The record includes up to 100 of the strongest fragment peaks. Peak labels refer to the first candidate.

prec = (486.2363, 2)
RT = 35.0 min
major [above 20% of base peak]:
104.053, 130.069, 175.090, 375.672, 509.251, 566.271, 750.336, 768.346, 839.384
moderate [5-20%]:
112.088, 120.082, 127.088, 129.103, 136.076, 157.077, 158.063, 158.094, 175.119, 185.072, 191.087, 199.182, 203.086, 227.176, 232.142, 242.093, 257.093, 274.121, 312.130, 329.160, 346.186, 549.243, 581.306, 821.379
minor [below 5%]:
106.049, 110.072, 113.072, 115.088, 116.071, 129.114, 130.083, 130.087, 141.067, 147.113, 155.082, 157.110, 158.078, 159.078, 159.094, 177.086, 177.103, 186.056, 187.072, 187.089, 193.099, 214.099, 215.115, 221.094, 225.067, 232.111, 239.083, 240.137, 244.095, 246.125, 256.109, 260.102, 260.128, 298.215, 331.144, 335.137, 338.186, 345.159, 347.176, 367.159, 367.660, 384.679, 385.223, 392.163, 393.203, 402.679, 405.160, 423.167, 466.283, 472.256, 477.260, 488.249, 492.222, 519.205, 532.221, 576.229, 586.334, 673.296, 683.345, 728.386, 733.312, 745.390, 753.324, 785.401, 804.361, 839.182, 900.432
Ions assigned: 175.119 = y1; 338.186 = y2; 466.283 = y3; 581.306 = y4; 728.386 = y5; 785.401 = y6; 393.203 = y6++; 900.432 = y7; 187.072 = b2; 244.095 = b3; 157.110 = y1-H2O; 158.094 = y1-NH3; 159.078 = a2; 112.088 = imm(R-NH3); 120.082 = imm(F); 129.114 = imm(R); 136.076 = imm(Y)
Proposed peptide: ADGFDKYR
Confidence: highly likely
Modified residues: none
Monoisotopic mass: 970.4508 Da
Precursor error: +7.4 ppm
Share of listed intensity explained: 10%
Cleavages seen: 7 of 7
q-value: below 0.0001
Protein: Proliferating cell nuclear antigen (PCNA, O01377)
Species: Bombyx mori
Neutral mass: 970.458 Da

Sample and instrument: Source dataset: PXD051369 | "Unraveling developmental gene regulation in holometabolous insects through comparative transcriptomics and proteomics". Species: Bombyx mori. Sample conditions: material: whole animal; time: egg, freshly laid (white); stage: egg. enzyme=trypsin. MS instrument: Orbitrap Exploris 480 | fragmentation: HCD.